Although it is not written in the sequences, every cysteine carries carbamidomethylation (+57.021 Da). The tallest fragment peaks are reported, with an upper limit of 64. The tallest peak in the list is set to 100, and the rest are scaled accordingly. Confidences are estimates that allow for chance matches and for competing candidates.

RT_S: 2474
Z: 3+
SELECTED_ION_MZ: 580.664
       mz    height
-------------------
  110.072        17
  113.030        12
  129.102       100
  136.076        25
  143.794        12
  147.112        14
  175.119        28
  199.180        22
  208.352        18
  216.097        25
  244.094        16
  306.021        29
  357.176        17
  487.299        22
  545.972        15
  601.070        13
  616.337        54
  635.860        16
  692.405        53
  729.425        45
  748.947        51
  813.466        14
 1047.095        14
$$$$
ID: NELIRQEKLEQLAR (99%)
Modified residues: none | Backbone bonds with an ion: 8 of 13 | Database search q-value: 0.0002 | Measured neutral mass: 1738.970 Da | Order not fixed by the main ion series: R5-K8, Q11-A13
Fragment assignments: y1 = 175.12, a2 = 216.10, b2 = 244.09, b3 = 357.18, y4 = 487.30, y5 = 616.34, y10(2+) = 635.86, y11(2+) = 692.41, y6 = 729.43, y12(2+) = 748.95, y13(2+) = 813.47

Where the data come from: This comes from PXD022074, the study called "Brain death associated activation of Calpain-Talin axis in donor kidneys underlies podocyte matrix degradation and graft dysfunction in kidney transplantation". Sample from Homo sapiens. The sample: run type: fraction series; material: kidney cortex biopsy, pooled; fraction: gel slice 04. Proteolytic enzyme: trypsin. The spectra were recorded on Q Exactive HF.